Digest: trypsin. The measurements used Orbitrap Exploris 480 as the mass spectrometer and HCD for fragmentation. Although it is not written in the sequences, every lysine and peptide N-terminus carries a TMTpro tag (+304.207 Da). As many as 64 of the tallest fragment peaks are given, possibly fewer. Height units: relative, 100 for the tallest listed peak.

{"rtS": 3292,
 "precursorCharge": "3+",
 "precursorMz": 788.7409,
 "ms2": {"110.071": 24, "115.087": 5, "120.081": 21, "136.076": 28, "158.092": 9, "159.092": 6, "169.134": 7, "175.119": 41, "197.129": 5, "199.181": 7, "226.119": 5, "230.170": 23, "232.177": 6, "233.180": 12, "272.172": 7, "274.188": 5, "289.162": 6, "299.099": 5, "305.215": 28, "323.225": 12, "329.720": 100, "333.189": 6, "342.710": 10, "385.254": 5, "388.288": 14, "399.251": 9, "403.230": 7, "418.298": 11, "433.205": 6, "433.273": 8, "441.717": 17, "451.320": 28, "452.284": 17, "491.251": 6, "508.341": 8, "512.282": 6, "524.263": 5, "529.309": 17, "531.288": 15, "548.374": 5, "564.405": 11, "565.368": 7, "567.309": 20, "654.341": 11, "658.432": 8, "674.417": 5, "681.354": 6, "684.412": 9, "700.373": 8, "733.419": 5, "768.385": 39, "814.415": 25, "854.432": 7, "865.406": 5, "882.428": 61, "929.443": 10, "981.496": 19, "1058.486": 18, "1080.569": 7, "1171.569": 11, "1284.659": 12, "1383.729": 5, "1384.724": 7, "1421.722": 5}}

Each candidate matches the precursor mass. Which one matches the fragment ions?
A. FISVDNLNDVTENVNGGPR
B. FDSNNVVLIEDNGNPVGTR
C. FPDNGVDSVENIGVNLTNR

FDSNNVVLIEDNGNPVGTR, labeled B. For the b and y ions, the match counts are 4 for A, 17 for B and 3 for C.

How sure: 0.99
Explained peaks: immonium F 120.081; y1-NH3 158.092; internal PV-CO 169.134; y1 175.119; internal PV 197.129; whole tag 305.215; y3 333.189; b1 452.284; y5-NH3 512.282; y5 529.309; b2 567.309; b3 654.341; y7 700.373; b4 768.385; y8 814.415; a5 854.432; b5-NH3 865.406; b5 882.428; y9 929.443; b6 981.496; y10 1058.486; b7 1080.569; y11 1171.569; y12 1284.659; y13 1383.729; y13 M+1 1384.724